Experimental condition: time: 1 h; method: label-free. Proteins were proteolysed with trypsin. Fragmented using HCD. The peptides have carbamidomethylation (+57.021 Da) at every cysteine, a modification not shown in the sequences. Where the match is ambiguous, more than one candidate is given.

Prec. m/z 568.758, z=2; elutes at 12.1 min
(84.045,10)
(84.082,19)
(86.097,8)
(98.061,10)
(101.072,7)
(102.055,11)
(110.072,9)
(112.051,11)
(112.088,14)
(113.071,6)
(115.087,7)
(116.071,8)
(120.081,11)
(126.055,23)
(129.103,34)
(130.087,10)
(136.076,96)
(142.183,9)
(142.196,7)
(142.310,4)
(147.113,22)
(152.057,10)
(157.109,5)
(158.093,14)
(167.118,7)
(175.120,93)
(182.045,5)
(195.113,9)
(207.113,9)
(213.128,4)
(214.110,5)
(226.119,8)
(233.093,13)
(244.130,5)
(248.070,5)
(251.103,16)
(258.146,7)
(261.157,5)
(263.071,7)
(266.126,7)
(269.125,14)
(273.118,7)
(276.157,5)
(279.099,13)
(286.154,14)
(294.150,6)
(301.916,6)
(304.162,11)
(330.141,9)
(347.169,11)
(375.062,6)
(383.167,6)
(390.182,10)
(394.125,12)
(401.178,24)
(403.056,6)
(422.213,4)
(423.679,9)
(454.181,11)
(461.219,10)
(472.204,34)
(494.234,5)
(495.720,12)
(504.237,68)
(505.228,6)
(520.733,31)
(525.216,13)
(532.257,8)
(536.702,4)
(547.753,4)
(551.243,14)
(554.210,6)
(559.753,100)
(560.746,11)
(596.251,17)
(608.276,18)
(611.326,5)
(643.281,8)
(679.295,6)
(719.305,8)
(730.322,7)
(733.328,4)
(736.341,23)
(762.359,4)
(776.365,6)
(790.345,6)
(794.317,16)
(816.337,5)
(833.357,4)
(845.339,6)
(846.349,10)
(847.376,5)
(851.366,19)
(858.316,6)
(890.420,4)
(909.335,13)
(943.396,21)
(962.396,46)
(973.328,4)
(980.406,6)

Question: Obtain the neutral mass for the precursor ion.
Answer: 1135.501 Da; that is (m/z − 1.00728) times 2.

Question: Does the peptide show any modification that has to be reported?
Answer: No modification to report.

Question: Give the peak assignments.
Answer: 84.045 imm E-18; 101.072 imm Q; 102.055 a1; 112.088 imm R-17; 120.081 imm F; 157.109 y1-18; 158.093 y1-17; 175.120 y1; 269.125 b2-17; 273.118 y2-17; 286.154 b2; 330.141 y3-17; 347.169 y3; 383.167 b3-18; 390.182 int QGGF; 401.178 b3; 494.234 y4; 495.720 y9-17^2; 504.237 y9^2; 559.753 prec-18^2; 608.276 y6; 643.281 b6; 719.305 y7-17; 736.341 y7; 762.359 a7; 790.345 b7; 833.357 y8-18; 847.376 b8; 851.366 y8; 962.396 b9

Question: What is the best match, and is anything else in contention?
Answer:
1. ERDQGGFGDR [high]

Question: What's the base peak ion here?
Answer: The peak at m/z 559.753 belongs to prec-18^2, i.e. the whole peptide after loss of water.

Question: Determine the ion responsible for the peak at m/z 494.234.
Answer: m/z 494.234 is assigned as y4, that is, the last 4 residues (FGDR), charge 1+.

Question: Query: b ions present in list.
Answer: b2, b3, b6, b7, b8 and b9.